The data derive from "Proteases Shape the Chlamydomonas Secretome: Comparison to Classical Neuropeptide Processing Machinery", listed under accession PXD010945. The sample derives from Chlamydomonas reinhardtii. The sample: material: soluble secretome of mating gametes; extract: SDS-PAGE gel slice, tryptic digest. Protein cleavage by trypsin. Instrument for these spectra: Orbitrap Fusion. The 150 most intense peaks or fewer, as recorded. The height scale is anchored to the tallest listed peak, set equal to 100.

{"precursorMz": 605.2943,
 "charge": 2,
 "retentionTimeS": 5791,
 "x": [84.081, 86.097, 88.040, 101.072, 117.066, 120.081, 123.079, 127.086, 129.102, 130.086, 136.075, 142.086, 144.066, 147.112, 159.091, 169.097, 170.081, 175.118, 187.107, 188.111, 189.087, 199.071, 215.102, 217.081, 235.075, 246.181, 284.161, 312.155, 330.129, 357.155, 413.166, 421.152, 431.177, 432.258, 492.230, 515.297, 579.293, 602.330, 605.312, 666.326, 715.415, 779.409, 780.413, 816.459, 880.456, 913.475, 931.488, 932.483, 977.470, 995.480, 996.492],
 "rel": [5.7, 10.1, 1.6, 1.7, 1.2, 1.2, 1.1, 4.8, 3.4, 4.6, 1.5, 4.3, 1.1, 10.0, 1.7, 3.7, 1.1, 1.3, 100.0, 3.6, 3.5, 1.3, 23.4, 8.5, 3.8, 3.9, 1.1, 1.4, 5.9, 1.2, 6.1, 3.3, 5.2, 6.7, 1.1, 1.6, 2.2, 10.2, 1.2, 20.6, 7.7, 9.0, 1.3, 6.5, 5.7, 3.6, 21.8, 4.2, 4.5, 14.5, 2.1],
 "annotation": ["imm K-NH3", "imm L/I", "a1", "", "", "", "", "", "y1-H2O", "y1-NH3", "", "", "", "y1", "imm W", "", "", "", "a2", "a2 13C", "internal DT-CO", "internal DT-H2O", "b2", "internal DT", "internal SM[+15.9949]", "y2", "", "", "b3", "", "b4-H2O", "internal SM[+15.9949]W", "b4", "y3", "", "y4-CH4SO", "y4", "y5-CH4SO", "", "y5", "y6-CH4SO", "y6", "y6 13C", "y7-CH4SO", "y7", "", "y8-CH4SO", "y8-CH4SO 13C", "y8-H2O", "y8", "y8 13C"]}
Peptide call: DVDTLSM[+15.9949]WVK (prob. 99%)
PTMs: oxidation on M7
Elemental formula: C53H84N12O18S
Calculated mass: 1208.5747 Da
Precursor error: -0.6 ppm
Matched intensity: 91%
Bonds covered: 8 of 9
Residues whose order the peaks leave open: D1-V2